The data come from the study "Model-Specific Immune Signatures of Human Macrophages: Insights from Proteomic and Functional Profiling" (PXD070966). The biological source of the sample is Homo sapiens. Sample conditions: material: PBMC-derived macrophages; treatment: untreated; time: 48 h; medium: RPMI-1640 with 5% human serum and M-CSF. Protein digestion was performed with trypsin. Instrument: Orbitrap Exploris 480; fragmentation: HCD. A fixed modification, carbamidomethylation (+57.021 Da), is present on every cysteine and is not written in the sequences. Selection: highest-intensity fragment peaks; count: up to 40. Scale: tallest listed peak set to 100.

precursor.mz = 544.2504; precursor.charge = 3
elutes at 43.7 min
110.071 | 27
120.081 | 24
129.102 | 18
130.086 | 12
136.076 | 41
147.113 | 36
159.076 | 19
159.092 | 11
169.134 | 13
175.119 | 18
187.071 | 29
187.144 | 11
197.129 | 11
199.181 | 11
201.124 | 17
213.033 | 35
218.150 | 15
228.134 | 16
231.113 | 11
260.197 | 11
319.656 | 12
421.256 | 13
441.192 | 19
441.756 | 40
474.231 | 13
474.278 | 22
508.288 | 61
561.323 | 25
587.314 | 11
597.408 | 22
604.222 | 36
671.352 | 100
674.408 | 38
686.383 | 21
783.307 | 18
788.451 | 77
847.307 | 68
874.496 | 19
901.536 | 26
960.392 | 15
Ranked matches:
1. HM[Oxidation]GVM[Dioxidation]AGDIYSVFR (80%)
2. H[Oxidation]MGVM[Dioxidation]AGDIYSVFR (5%)
Same sequence; the site is what is uncertain.
Neutral mass: 1629.729 Da
Annotated peaks for the leading candidate:
110.07	imm H
120.08	imm F
136.08	imm Y
175.12	y1
421.26	y3
441.19	b4
508.29	y4
604.22	b5
671.35	y5
783.31	b8-CH4SO
847.31	b8
960.39	b9